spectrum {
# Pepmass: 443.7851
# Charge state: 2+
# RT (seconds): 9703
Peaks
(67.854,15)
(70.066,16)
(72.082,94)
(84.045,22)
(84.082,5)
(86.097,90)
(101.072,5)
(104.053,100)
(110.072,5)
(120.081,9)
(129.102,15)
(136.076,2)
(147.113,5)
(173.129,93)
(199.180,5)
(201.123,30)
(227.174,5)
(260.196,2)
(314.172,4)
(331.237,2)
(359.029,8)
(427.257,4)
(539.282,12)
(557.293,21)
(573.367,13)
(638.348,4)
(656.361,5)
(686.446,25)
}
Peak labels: 147.113 [y1 +K]; 331.237 [y3 +LA]; 573.367 [y5 +IE]; 686.446 [y6 +L]; 201.123 [b2 +LS]; 129.102 [y1-H2O]; 173.129 [a2]; 199.180 [internal LI-CO]; 227.174 [internal LI]; 314.172 [internal ELA]; 427.257 [internal IELA]; 84.045 [immonium E-H2O]; 84.082 [immonium K-NH3]; 86.097 [immonium L/I]
Peptide call: LSLIELAK
Posterior probability: 55%
Precursor neutral mass: 885.556 Da

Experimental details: The specimen is from Pseudomonas putida KT2440. Conditions of this sample: strain: PaW85 (KT2440 isogenic); material: whole cells; genotype: truA deletion; medium: M9 glucose + casamino acids; time: mid-log phase. Cleavage enzyme: trypsin. The experiment used LTQ Orbitrap XL as its mass spectrometer.